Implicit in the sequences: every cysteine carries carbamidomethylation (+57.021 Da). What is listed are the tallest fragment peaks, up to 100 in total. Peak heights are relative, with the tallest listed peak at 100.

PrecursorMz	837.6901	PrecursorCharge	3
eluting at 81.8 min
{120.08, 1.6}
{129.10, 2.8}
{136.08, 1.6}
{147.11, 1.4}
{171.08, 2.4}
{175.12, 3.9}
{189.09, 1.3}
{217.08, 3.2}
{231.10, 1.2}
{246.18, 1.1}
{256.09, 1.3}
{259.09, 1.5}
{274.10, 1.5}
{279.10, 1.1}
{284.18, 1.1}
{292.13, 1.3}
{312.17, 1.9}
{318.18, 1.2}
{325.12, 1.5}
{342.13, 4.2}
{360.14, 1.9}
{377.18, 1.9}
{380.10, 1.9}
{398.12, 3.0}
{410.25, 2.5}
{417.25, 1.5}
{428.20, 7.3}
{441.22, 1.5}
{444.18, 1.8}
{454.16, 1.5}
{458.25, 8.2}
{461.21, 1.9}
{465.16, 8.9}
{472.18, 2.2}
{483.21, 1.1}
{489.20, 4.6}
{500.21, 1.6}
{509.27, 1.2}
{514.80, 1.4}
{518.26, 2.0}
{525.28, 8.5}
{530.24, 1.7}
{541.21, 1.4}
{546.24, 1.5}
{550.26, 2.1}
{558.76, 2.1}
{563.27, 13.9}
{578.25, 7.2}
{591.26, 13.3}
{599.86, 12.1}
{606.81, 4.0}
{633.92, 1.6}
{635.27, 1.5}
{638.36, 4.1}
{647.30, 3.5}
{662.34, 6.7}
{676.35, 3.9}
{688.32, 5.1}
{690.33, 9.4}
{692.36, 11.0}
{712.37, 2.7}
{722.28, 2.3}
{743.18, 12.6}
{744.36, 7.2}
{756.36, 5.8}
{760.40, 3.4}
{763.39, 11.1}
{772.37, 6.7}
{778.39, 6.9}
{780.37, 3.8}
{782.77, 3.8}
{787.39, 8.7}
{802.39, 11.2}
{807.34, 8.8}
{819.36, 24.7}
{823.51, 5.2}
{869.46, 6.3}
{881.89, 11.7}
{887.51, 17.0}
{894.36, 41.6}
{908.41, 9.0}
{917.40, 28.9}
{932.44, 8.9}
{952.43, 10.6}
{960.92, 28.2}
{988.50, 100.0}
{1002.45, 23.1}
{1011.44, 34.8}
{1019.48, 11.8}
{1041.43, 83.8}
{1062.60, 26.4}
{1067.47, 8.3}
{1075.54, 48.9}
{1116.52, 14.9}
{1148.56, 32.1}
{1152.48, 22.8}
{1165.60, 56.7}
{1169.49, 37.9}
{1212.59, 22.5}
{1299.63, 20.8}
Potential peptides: {"TDGSETSACDTSSHSPQASFPWR": "99%"}
Modifications: only the fixed ones | Elemental formula: C103H151N31O41S | Calculated mass: 2510.0404 Da | Precursor mass error: +3.2 ppm | Matched intensity: 37% | Backbone bonds with an ion: 15 of 22 | Organism: Toxoplasma gondii
Interpreted peaks:
immonium F: 120.08
y(1): 175.12
a(2): 189.09
b(2): 217.08
b(3)-18: 256.09
b(3): 274.10
y(3)-17: 441.22
y(3): 458.25
b(5)-18: 472.18
y(10)^2: 606.81
y(5): 692.36
y(13)^2: 744.36
y(6): 763.39
y(15)^2: 881.89
y(16)-18^2: 908.41
y(16)^2: 917.40
y(17)^2: 960.92
y(8): 988.50
y(18)-18^2: 1002.45
y(18)^2: 1011.44
y(9): 1075.54
y(10): 1212.59
y(11): 1299.63

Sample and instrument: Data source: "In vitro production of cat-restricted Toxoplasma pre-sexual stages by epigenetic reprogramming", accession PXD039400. Organisms in this study: Homo sapiens and Toxoplasma gondii RH. Conditions of this sample: strain: RH AP2XII-1 mAID / AP2XI-2 mAID; material: infected human foreskin fibroblast cells; genotype: AP2XII-1 and AP2XI-2 conditional double knockdown (auxin-inducible degron); treatment: indole-3-acetic acid (AP2 depletion); time: 48 h; medium: DMEM with 10% fetal bovine serum. The proteins underwent trypsin digestion. Mass spectrometer: Q Exactive HF.